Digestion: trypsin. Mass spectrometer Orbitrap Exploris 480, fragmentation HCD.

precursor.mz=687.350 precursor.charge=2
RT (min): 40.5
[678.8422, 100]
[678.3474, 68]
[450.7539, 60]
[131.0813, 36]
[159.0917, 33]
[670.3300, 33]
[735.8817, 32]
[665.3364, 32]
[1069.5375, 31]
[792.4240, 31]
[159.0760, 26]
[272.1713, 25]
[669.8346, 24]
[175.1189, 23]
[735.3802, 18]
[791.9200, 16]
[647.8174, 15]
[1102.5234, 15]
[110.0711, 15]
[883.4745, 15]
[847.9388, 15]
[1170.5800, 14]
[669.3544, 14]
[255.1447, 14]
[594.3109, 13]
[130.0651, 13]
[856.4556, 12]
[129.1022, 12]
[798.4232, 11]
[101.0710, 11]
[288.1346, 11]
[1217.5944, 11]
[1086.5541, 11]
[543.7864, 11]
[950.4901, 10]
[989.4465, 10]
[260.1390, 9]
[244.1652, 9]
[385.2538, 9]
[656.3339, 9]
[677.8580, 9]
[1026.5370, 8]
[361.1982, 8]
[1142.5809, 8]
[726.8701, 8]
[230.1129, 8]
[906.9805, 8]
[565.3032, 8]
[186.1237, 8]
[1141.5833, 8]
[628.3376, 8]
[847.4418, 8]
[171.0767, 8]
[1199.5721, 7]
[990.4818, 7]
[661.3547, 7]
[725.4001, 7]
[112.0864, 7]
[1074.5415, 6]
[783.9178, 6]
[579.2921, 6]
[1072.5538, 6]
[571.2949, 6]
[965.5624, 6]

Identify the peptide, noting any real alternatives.
WTGEGTSNRIPR - very high, 99%

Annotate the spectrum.
112.09 is imm R-NH3, 131.08 is int TG-CO, 159.08 is int TG, 159.09 is imm W, 175.12 is y1, 255.14 is y2-NH3, 260.14 is a2, 272.17 is y2, 288.13 is b2, 385.25 is y3, 450.75 is y8^2+, 543.79 is y10^2+, 594.31 is y11^2+, 678.35 is prec-H2O^2+, 678.84 is prec-NH3^2+, 725.40 is y6-NH3, 883.47 is y8-NH3, 989.45 is b9, 1069.54 is y10-NH3, 1086.55 is y10, 1102.52 is b10, 1170.58 is y11-NH3, 1199.57 is b11

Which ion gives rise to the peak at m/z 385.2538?
mz=385.2538; ion=y3; description=the last 3 residues (IPR), charge 1+

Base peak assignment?
m/z: 678.8422 | Ion: prec-NH3^2+ | Description: the whole peptide after loss of ammonia

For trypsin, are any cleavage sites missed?
The sequence shows 1: after R9.